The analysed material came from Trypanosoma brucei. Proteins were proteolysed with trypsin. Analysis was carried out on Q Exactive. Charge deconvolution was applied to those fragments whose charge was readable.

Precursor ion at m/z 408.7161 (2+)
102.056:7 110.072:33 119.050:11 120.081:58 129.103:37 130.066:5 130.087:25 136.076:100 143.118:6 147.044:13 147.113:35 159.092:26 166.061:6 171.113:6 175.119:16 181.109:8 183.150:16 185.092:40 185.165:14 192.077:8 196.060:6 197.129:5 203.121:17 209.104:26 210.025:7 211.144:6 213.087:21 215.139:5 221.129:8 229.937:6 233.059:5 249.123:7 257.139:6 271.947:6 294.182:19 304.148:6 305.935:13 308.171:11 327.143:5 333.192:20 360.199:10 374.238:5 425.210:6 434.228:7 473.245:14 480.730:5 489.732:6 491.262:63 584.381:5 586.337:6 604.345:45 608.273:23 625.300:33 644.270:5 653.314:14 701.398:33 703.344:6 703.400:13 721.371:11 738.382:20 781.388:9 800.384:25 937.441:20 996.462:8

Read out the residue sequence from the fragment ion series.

The precursor appears at m/z 408.7161 with charge 2+; its neutral mass is 815.418 Da.

y ions: C-terminus first, starting mass water plus a proton (19.018):
y1 147.113: +128.095 = K
y2 333.192: +186.079 = W
y4 491.262: +158.070 = tentatively A + S, or G + T, order unknown
y5 604.345: +113.083 = L/I
y6 701.398: +97.053 = P
Step from the final y ion to the whole peptide (MH+): 115.03 = D

Reading, N- to C-terminus: DPL{158.070}WK (unresolved stretches are given as masses). Read L as L or I.

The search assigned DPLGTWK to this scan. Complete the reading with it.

- GT: calculated 158.069, observed 158.070
Calculated mass 815.418 Da; observed 815.418 Da.

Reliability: 0.98
Ions assigned:
491.262: y_4
604.345: y_5
185.092: a_2
129.103: y_1-H2O
147.113: y_1
701.398: y_6
159.092: W immonium
130.087: y_1-NH3
213.087: b_2
333.192: y_2
586.337: y_5-H2O